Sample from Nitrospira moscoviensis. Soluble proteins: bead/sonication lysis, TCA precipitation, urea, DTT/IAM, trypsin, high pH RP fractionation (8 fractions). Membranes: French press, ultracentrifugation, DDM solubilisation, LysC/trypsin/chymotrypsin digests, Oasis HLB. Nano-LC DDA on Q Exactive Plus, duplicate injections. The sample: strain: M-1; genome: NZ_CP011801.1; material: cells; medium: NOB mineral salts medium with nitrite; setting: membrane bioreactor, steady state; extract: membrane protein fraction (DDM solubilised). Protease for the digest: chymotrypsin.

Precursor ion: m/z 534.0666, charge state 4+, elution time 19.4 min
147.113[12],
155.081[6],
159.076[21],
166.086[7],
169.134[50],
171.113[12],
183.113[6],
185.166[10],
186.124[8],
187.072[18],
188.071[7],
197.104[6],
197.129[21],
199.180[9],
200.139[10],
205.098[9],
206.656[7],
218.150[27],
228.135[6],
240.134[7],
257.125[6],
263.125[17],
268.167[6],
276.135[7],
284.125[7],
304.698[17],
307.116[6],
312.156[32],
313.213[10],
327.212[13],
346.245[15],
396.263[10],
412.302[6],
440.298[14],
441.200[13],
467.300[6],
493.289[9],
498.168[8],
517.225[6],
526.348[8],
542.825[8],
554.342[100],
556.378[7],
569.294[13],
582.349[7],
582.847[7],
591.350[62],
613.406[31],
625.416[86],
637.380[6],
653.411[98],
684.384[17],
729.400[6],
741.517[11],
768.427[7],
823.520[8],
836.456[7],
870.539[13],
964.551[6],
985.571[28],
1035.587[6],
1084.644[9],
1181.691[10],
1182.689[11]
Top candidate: GRLINVLGEPVDEKGPIKAK
Estimated probability: 0.99
Other contenders: none close
Elemental formula: C95H165N27O28; Calculated mass: 2132.2317 Da; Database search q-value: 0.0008; Protein: ATP synthase subunit beta (atpD, A0A0K2G7Z8); Precursor neutral mass: 2132.237 Da; Cleavage: one end was not made by the enzyme
Marked peaks:
147.113[12] (y1),
155.081[6] (int GP),
159.076[21] (int GE-CO),
166.086[7] (n/a),
169.134[50] (int PV-CO),
171.113[12] (int LG),
183.113[6] (n/a),
185.166[10] (n/a),
186.124[8] (int KG),
187.072[18] (int GE),
188.071[7] (n/a),
197.104[6] (b2-NH3),
197.129[21] (int PV),
199.180[9] (n/a),
200.139[10] (y2-H2O),
205.098[9] (n/a),
206.656[7] (n/a),
218.150[27] (y2),
228.135[6] (int IN),
240.134[7] (n/a),
257.125[6] (n/a),
263.125[17] (n/a),
268.167[6] (int GPI),
276.135[7] (n/a),
284.125[7] (int GEP),
304.698[17] (n/a),
307.116[6] (n/a),
312.156[32] (int PVD),
313.213[10] (n/a),
327.212[13] (b3),
346.245[15] (y3),
396.263[10] (int KGPI),
412.302[6] (a4),
440.298[14] (b4),
441.200[13] (int EPVD),
467.300[6] (n/a),
493.289[9] (y9++),
498.168[8] (n/a),
517.225[6] (n/a),
526.348[8] (a5),
542.825[8] (y10++),
554.342[100] (b5),
556.378[7] (y5),
569.294[13] (int PVDEK),
582.349[7] (y11-H2O++),
582.847[7] (y11-H2O++ isotope),
591.350[62] (y11++),
613.406[31] (y6),
625.416[86] (a6),
637.380[6] (n/a),
653.411[98] (b6),
684.384[17] (y13++),
729.400[6] (n/a),
741.517[11] (n/a),
768.427[7] (n/a),
823.520[8] (b8),
836.456[7] (n/a),
870.539[13] (y8),
964.551[6] (n/a),
985.571[28] (y9),
1035.587[6] (n/a),
1084.644[9] (y10),
1181.691[10] (y11),
1182.689[11] (y11 isotope)